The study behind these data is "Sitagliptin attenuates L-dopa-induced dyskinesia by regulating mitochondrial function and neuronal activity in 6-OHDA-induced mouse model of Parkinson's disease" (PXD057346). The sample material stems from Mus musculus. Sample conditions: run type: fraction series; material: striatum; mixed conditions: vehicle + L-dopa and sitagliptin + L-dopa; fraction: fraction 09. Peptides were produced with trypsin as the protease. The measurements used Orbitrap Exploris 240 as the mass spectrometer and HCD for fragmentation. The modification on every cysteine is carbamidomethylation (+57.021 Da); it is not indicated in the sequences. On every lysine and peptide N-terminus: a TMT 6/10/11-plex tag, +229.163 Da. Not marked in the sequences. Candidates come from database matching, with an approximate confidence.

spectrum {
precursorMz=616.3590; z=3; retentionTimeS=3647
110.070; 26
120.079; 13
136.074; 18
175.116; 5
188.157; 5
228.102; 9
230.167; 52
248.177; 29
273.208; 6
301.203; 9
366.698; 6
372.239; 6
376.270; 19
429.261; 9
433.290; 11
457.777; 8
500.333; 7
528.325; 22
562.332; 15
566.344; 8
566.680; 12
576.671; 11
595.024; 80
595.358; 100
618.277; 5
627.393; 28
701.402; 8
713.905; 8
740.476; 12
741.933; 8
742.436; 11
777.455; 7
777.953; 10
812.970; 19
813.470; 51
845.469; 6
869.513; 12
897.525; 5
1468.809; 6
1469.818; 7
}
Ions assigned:
ion	m/z
tag ion	230.17
a1	273.21
b1	301.20
b2	372.24
y1	376.27
b3	429.26
y2	433.29
a4	500.33
b4	528.33
y3	562.33
prec-64^3	595.02
prec-64^3 isotope	595.36
b5	627.39
y4-17	701.40
b6	740.48
b7	869.51
Proposed peptide: AAGVVLEM(+15.99)IREGK, probability 99%
Formula: C75[13C]8H145N19[15N]2O23S | Monoisotopic mass: 1846.0752 Da | Backbone bonds with an ion: 10 of 12 | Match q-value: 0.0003 | Protein match: RuvB-like 2 (Ruvbl2, Q9WTM5) | Taxon: Mus musculus | Neutral mass: 1846.055 Da | Residues whose order the peaks leave open: M8-R10